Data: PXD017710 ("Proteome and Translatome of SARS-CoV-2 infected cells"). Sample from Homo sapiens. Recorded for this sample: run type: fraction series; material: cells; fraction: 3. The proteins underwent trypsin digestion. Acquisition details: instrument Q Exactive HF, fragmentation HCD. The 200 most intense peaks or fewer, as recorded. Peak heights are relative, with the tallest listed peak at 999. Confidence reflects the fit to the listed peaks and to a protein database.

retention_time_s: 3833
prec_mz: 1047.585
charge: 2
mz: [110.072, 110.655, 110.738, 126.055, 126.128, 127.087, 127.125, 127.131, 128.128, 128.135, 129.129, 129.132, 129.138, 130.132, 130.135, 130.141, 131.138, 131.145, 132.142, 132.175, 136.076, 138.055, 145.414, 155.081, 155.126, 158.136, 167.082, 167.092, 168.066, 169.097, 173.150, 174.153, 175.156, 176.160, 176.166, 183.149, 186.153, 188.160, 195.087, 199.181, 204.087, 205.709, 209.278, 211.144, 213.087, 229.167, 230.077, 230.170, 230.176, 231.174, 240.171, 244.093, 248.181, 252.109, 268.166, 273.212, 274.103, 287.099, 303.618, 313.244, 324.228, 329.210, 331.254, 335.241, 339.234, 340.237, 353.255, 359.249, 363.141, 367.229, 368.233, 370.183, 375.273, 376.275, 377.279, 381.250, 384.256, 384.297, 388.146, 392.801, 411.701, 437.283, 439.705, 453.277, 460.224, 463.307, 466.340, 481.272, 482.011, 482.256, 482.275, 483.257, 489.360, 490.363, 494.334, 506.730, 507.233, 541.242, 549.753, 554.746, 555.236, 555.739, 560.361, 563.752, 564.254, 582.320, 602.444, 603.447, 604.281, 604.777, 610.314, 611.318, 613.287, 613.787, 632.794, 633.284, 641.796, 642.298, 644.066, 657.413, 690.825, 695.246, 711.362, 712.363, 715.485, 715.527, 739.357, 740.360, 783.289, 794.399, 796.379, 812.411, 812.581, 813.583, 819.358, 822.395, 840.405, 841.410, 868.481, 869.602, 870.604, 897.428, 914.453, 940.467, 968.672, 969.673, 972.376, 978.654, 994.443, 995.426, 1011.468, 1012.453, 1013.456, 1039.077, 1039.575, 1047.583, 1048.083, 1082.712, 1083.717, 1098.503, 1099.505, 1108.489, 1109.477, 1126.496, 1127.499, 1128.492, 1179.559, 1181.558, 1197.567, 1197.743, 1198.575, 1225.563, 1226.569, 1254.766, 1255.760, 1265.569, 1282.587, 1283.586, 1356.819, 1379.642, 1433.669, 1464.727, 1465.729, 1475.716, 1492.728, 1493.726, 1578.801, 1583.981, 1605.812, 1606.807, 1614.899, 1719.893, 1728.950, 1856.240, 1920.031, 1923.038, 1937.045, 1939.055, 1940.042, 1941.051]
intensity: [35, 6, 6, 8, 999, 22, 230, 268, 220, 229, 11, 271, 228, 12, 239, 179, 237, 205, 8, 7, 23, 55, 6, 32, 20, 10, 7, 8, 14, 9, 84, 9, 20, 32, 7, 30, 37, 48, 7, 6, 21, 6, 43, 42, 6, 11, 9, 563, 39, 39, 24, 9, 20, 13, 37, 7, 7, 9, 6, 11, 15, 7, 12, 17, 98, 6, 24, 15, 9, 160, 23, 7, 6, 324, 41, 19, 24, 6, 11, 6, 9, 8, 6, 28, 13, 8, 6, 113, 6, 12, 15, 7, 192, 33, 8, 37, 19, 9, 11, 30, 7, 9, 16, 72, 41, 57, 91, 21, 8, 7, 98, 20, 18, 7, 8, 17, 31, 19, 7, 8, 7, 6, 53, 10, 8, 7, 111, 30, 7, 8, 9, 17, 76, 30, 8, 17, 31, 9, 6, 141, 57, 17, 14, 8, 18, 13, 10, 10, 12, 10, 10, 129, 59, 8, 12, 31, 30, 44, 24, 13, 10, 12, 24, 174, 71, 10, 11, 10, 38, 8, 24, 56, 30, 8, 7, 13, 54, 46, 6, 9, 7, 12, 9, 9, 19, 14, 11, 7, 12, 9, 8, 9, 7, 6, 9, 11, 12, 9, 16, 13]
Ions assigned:
y1 +K[TMT6plex] 376.275
y2 +I 489.360
y3 +I 602.444
y4 +L 715.527
y5 +P 812.581
y6 +G 869.602
y7 +V 968.672
y8 +N 1082.712
y9 +D 1197.743
y10 +G 1254.766
b1 +[TMT6plex]-H 367.229
b2 +N 481.272
b3 +E 610.314
b4 +E 739.357
b5 +T 840.405
b6 +G 897.428
b7 +D 1012.453
b7++ 506.730
b8 +N 1126.496
b8++ 563.752
b9 +V 1225.563
b9++ 613.287
b10 +G 1282.587
b10++ 641.796
b11 +P 1379.642
b12 +L 1492.728
b13 +I 1605.812
y1-NH3 359.249
b5-H2O 822.395
b7-H2O 994.443
b7-NH3 995.426
b8-H2O 1108.489
b8-NH3 1109.477
b8-H2O++ 554.746
b8-NH3++ 555.236
b9-H2O++ 604.281
b10-NH3 1265.569
b10-H2O++ 632.794
b10-NH3++ 633.284
b13-H2O++ 794.399
a1 339.234
a2 453.277
a3 582.320
a4 711.362
a5 812.411
a8 1098.503
a9 1197.567
a12 1464.727
p-NH3++ 1039.077
p++ 1047.583
int(GP-CO) 127.087
int(GP) 155.081
int(PL-CO) 183.149
int(PL) 211.144
int(DN) 230.077
int(NE) 244.093
int(GPL) 268.166
int(TGD) 274.103
int(GDN) 287.099
int(PLI) 324.228
int(GPLI) 381.250
int(TGDN) 388.146
imm H 110.072
whole tag 230.170
reporter ion 126.128
reporter ion 127.125
reporter ion 127.131
reporter ion 128.128
reporter ion 128.135
reporter ion 129.129
reporter ion 129.132
reporter ion 129.138
reporter ion 130.132
reporter ion 130.135
reporter ion 130.141
reporter ion 131.138
reporter ion 131.145
reporter ion 13C 132.142
whole tag 13C 231.174
a1 13C 340.237
b1 13C 368.233
y1 13C 377.279
b2 13C 482.275
y2 13C 490.363
b7++ 13C 507.233
b8++ 13C 564.254
y3 13C 603.447
b9-H2O++ 13C 604.777
b3 13C 611.318
b9++ 13C 613.787
b10++ 13C 642.298
a4 13C 712.363
b4 13C 740.360
y5 13C 813.583
b5 13C 841.410
y6 13C 870.604
y7 13C 969.673
b7 13C 1013.456
p-NH3++ 13C 1039.575
p++ 13C 1048.083
y8 13C 1083.717
a8 13C 1099.505
b8 13C 1127.499
a9 13C 1198.575
b9 13C 1226.569
y10 13C 1255.760
b10 13C 1283.586
a12 13C 1465.729
b12 13C 1493.726
b13 13C 1606.807
Ranking:
1) [TMT6plex]-HNEETGDNVGPLIIK[TMT6plex], very high, 99%
Modifications: a TMT 6/10/11-plex tag on the N-terminus and a TMT 6/10/11-plex tag on K15
Elemental formula: C86[13C]8H154N22[15N]2O29
Calculated mass: 2093.1523 Da
Explained intensity: 87%
Backbone bonds with an ion: 14 of 14
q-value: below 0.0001
Measured neutral mass: 2093.155 Da